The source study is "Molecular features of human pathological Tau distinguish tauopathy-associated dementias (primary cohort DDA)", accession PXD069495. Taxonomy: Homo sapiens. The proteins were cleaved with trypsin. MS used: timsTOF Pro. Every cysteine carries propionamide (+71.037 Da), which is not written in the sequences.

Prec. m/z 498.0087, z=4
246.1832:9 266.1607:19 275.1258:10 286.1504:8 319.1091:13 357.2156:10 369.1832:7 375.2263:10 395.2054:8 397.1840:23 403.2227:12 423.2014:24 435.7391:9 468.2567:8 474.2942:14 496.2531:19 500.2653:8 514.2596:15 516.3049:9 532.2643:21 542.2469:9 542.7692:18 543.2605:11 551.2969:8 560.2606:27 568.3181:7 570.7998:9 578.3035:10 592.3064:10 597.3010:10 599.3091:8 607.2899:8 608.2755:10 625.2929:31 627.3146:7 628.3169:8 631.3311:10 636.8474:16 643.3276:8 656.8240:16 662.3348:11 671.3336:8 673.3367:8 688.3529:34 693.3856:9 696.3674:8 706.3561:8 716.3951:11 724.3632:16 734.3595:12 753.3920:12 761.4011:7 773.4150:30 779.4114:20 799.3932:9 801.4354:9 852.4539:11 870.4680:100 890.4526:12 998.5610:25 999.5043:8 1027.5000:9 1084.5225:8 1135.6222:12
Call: CGSLGN[Deamidated]IHHKPGGGQVEVK (85%) or CGSLGNIHHKPGGGQVEVK picked at isotope +1 (15%)
A deamidated peptide is hard to tell from a heavier isotope of the unmodified one.
PTMs: deamidation on N6; Molecular formula: C84H137N27O27S; Calculated mass: 1987.9898 Da; Share of listed intensity explained: 47%; Taxon: Homo sapiens
Ion assignments, taking the likeliest candidate:
246.1832 9 y2
266.1607 19 ?
275.1258 10 ?
286.1504 8 ?
319.1091 13 b3
357.2156 10 y3-18
369.1832 7 ?
375.2263 10 y3
395.2054 8 ?
397.1840 23 internal-PGGGQ
403.2227 12 internal-HHK
423.2014 24 internal-GN[Deamidated]IH
435.7391 9 y9^2+
468.2567 8 ?
474.2942 14 y4
496.2531 19 internal-PGGGQV
500.2653 8 ?
514.2596 15 ?
516.3049 9 internal-IHHK
532.2643 21 ?
542.2469 9 ?
542.7692 18 ?
543.2605 11 ?
551.2969 8 ?
560.2606 27 ?
568.3181 7 y11^2+
570.7998 9 ?
578.3035 10 ?
592.3064 10 ?
597.3010 10 ?
599.3091 8 ?
607.2899 8 ?
608.2755 10 ?
625.2929 31 ?
627.3146 7 ?
628.3169 8 ?
631.3311 10 ?
636.8474 16 y12^2+
643.3276 8 ?
656.8240 16 b13-18^2+
662.3348 11 ?
671.3336 8 ?
673.3367 8 ?
688.3529 34 ?
693.3856 9 y13^2+
696.3674 8 ?
706.3561 8 ?
716.3951 11 y7
724.3632 16 ?
734.3595 12 ?
753.3920 12 ?
761.4011 7 ?
773.4150 30 y8
779.4114 20 y15^2+
799.3932 9 b16-17^2+
801.4354 9 ?
852.4539 11 y9-18
870.4680 100 y9
890.4526 12 ?
998.5610 25 y10
999.5043 8 ?
1027.5000 9 ?
1084.5225 8 ?
1135.6222 12 y11